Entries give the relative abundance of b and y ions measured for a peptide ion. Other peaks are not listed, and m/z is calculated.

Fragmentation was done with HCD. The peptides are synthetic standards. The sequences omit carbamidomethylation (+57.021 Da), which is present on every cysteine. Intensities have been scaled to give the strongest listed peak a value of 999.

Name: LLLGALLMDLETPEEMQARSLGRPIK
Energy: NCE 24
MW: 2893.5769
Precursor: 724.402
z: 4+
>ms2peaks
147.113;46 [y1]  227.175;532 [b2]
340.259;82 [b3]  468.318;165 [b5]
537.959;437 [y14 3+]  571.642;250 [y15 3+]
581.402;136 [b6]  690.693;37 [y18 3+]
693.388;107 [y12 2+]  694.486;69 [b7]
734.373;95 [y19 3+]  757.909;46 [y13 2+]
772.068;72 [y20 3+]  806.435;999 [y14 2+]
809.763;56 [y21 3+]  833.442;46 [y22 3+]
846.785;101 [b23 3+]  852.449;105 [y23 3+]
856.959;391 [y15 2+]  890.144;324 [y24 3+]
921.481;217 [y16 2+]  940.554;166 [b9]
978.023;109 [y17 2+]  1035.536;128 [y18 2+]
1053.638;66 [b10]  1101.056;115 [y19 2+]

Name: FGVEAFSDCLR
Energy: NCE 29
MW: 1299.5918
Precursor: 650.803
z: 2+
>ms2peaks
175.119;126 [y1]  205.097;358 [b2]
304.166;222 [b3]  399.184;21 [y6 2+]
433.208;132 [b4]  448.234;121 [y3]
504.245;100 [b5]  563.261;138 [y4]
650.293;637 [y5]  651.314;999 [b6]
797.361;794 [y6]  868.398;890 [y7]
997.441;772 [y8]  1096.509;74 [y9]
1153.531;177 [y10]

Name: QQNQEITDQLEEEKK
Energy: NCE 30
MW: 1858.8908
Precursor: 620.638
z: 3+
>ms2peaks
147.113;322 [y1]  257.124;185 [b2]
267.150;12 [y4 2+]  275.208;504 [y2]
331.671;44 [y5 2+]  371.167;243 [b3]
388.213;170 [y6 2+]  404.250;190 [y3]
452.243;200 [y7 2+]  499.226;158 [b4]
509.756;338 [y8 2+]  533.293;403 [y4]
560.280;955 [y9 2+]  616.822;643 [y10 2+]
628.269;546 [b5]  662.336;999 [y5]
681.343;458 [y11 2+]  741.353;198 [b6]
745.373;147 [y12 2+]  775.420;805 [y6]
802.394;558 [y13 2+]  842.400;48 [b7]
857.400;64 [b14 2+]  866.423;19 [y14 2+]
903.478;341 [y7]  957.427;62 [b8]
1018.505;556 [y8]  1085.486;60 [b9]
1119.553;788 [y9]  1232.637;155 [y10]
1361.679;73 [y11]

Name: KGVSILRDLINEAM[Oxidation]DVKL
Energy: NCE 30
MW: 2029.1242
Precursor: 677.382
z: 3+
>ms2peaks
132.102;146 [y1]  186.124;37 [b2]
260.197;423 [y2]  285.192;64 [b3]
359.265;308 [y3]  372.224;23 [b4]
435.264;59 [b8 2+]  485.308;26 [b5]
491.806;91 [b9 2+]  548.348;115 [b10 2+]
605.369;104 [b11 2+]  621.328;69 [y5]
669.891;165 [b12 2+]  692.365;32 [y6]
705.409;221 [b13 2+]  773.419;53 [y13 2+]
778.927;129 [b14 2+]  829.961;33 [y14 2+]
836.440;999 [b15 2+]  873.477;189 [y15 2+]
885.975;380 [b16 2+]  923.011;99 [y16 2+]
935.450;74 [y8]  951.522;484 [y17 2+]
1095.688;61 [b10]